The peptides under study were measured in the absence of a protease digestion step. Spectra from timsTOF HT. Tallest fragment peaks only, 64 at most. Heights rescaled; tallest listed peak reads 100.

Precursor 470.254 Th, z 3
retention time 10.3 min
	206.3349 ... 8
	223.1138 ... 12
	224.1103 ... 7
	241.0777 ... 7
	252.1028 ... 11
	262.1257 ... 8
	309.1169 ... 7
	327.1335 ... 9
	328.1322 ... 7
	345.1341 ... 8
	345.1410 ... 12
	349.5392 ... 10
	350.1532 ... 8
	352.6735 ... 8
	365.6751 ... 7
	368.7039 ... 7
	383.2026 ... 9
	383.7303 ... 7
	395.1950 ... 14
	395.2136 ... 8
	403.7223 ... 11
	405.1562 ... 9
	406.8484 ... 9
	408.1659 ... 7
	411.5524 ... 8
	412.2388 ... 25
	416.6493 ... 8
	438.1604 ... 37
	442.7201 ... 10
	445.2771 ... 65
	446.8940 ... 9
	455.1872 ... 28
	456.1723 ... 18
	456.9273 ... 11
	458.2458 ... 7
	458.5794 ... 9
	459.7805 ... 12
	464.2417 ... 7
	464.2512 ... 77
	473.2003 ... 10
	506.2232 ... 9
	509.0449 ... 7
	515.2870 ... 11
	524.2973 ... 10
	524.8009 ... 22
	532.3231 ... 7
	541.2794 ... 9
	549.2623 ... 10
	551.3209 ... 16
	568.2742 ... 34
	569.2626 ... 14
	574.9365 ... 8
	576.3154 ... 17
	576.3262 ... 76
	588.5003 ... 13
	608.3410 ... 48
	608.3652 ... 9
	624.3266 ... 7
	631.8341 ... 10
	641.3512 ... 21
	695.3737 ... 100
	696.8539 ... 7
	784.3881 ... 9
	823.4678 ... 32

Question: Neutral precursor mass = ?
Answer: In daltons, 1407.740, from (m/z − 1.00728) × 3.

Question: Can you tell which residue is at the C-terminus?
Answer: Lysine [K].

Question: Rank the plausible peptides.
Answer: QESQIKSYGQLK
Confidence: almost certain
Close rivals: nothing close

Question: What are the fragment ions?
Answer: b3-H2O = 327.13, b3 = 345.14, y7-NH3 2+ = 403.72, y7 2+ = 412.24, y4 = 445.28, b4-H2O = 455.19, b4-NH3 = 456.17, p-H2O 3+ = 464.25, b4 = 473.20, y9-NH3 2+ = 524.30, b5-H2O = 568.27, b5-NH3 = 569.26, y10 2+ = 576.33, y5 = 608.34, y6 = 695.37, b7-NH3 = 784.39, y7 = 823.47

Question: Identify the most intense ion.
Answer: The ion y6 gives the peak at m/z 695.3737; it corresponds to the last 6 residues (SYGQLK), charge 1+.

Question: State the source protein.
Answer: Svs2 protein (Semg1, Q3B802), residues 166 to 177 (other genes whose proteins hold it: 1).

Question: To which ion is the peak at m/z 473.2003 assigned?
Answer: Identity of m/z 473.2003: b4 - the first 4 residues (QESQ), charge 1+.